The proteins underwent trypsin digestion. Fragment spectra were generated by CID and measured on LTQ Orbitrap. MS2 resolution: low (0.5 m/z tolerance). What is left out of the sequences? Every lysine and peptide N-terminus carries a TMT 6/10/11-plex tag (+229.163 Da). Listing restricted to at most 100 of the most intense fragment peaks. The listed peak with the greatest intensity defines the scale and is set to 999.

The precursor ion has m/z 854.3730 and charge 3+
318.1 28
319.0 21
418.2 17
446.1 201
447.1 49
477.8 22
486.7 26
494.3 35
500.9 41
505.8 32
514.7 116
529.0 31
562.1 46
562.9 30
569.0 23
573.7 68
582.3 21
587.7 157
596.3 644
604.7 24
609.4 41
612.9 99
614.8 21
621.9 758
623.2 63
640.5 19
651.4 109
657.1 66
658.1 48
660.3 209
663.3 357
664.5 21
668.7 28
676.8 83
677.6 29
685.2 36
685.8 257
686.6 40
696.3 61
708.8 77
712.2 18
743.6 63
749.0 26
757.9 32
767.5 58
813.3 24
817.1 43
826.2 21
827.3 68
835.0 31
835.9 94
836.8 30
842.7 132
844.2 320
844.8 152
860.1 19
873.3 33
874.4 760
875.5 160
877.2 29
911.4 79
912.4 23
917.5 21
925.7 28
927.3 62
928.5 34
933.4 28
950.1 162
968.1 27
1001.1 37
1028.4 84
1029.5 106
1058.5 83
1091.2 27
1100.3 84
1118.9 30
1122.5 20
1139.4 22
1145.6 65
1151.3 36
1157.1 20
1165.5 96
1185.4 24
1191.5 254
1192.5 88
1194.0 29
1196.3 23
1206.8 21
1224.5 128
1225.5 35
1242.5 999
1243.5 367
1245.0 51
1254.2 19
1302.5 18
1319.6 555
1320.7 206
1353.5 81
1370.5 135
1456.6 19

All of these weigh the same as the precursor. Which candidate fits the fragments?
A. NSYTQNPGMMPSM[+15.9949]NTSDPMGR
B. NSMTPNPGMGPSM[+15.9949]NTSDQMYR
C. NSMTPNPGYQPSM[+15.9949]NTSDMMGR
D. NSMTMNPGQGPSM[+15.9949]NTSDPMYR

Choose C, NSMTPNPGYQPSM[+15.9949]NTSDMMGR. Totals of matched b and y ions: 6 for A, 8 for B, 19 for C and 7 for D.

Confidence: 0.90
Next best: NSMTPNPGYQPSMNTSDM[+15.9949]MGR (0.05)
Marked peaks under the best match: 494.3 y(4), 514.7 b(8)++, 596.3 b(9)++, 609.4 y(5), 612.9 y(11)-H2O++, 621.9 y(11)++, 651.4 b(10)-H2O++, 660.3 b(10)++, 663.3 b(4), 676.8 y(12)-H2O++, 685.8 y(12)++, 696.3 y(6), 708.8 b(11)++, 767.5 y(13)++, 844.2 y(15)++, 874.4 b(6), 875.5 b(6) isotope, 911.4 y(8), 912.4 y(8) isotope, 933.4 b(15)++, 950.1 y(17)++, 1028.4 b(8), 1058.5 y(9), 1165.5 b(19)++, 1191.5 b(9), 1192.5 b(9) isotope, 1194.0 b(20)++, 1242.5 y(11), 1243.5 y(11) isotope, 1319.6 b(10), 1320.7 b(10) isotope, 1353.5 y(12)-NH3, 1370.5 y(12)